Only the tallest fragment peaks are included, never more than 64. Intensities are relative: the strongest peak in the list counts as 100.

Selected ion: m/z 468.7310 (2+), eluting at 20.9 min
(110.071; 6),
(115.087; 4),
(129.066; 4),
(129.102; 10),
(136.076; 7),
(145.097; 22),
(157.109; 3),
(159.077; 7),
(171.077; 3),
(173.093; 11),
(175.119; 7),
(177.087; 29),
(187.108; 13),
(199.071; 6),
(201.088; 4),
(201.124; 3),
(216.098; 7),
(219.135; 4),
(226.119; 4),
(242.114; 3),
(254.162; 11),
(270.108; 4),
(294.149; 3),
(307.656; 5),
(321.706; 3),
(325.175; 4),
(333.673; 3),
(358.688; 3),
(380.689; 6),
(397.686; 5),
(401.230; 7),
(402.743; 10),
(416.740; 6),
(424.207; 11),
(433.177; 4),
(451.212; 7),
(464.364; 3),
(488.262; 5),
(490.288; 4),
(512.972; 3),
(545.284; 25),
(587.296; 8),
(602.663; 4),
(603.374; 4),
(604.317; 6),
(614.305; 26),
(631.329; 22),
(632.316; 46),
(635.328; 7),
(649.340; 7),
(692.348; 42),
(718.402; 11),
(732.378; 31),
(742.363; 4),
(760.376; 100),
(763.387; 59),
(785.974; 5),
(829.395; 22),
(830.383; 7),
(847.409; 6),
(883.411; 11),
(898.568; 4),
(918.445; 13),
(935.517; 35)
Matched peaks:
mz,ion
177.087,y2
254.162,b2
401.230,b3
488.262,b4
545.284,b5
632.316,b6
760.376,b7
380.689,b7^2+
847.409,b8
424.207,b8^2+
159.077,y2-18
614.305,b6-18
307.656,b6-18^2+
742.363,b7-18
829.395,b8-18
830.383,b8-17
604.317,a6
732.378,a7
216.098,SQ internal
Shortlist:
* RPFSGSQSA: 99%
Modified residues: none; Error: +1.4 ppm; Explained intensity: 47%; Bond coverage: 7 of 8; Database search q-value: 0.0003; Protein's organism: Homo sapiens

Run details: The biological material was derived from Homo sapiens. Sample details: material: primary tumor tissue (colon); clinical group: colorectal adenocarcinoma; extract: HLA class I peptides (W6/32 immunoprecipitation). These peptides were analyzed without prior protease digestion. Measured on Orbitrap Ascend.